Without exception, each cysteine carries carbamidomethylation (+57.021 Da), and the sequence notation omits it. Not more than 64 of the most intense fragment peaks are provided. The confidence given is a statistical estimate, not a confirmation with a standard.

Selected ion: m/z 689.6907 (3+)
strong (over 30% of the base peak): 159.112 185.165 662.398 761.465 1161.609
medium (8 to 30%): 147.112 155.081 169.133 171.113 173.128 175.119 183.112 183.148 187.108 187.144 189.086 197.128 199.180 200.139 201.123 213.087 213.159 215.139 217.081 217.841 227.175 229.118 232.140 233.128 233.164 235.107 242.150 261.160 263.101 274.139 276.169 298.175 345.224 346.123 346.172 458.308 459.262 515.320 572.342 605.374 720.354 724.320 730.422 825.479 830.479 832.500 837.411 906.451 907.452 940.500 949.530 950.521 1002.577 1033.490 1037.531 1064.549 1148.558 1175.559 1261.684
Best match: SVSEEFKVPDGMVGFIIGR, probability 99%
Formula: C93H147N23O28S
Theoretical neutral mass: 2066.0507 Da
Precursor mass error: -0.2 ppm
Explained intensity: 58%
Bond coverage: 13 of 18
Taxon: Danio rerio
Precursor neutral mass: 2066.050 Da
Peak annotations: 159.112 -> a2; 169.133 -> int(VP-CO); 171.113 -> int(IG); 175.119 -> y1; 187.108 -> b2; 189.086 -> int(SE-CO); 197.128 -> int(VP); 199.180 -> int(II-CO); 213.087 -> int(PD); 217.081 -> int(SE); 227.175 -> int(II); 232.140 -> y2; 233.164 -> int(FI-CO); 261.160 -> int(FI); 274.139 -> b3; 276.169 -> int(FK); 345.224 -> y3; 346.123 -> int(SEE); 458.308 -> y4; 605.374 -> y5; 662.398 -> y6; 761.465 -> y7; 906.451 -> b8; 907.452 -> b8 M+1; 949.530 -> y9; 1064.549 -> y10; 1161.609 -> y11; 1175.559 -> b11

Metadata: Derived from Danio rerio. Experimental condition: material: whole brain homogenate. Peptides were generated by digestion with trypsin. MS used: Q Exactive.